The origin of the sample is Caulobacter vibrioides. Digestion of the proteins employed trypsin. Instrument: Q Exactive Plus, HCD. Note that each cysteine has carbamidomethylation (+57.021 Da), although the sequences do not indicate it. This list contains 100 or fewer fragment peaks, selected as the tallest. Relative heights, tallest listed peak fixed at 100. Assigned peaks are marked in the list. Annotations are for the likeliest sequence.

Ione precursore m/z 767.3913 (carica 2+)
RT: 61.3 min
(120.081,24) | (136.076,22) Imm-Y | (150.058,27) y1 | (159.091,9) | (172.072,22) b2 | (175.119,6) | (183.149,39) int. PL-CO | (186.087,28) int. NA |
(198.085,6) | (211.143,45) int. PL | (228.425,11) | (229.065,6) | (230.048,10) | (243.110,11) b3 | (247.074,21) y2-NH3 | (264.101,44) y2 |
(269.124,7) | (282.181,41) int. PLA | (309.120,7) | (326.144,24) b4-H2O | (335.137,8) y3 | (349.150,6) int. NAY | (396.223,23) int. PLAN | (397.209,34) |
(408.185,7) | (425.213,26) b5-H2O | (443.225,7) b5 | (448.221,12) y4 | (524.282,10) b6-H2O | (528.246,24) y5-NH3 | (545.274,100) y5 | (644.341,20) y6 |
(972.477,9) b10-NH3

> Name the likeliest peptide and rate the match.
1. GNATVVNAYVPLANM (confident, 99%)

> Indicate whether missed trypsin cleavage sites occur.
Zero missed sites.

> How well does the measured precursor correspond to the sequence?
The error is +1.5 ppm relative to the theoretical m/z of 767.3901.

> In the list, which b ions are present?
b2, b3 and b5.

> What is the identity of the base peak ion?
m/z: 545.274 | Ion: y5 | Description: the last 5 residues (PLANM), charge 1+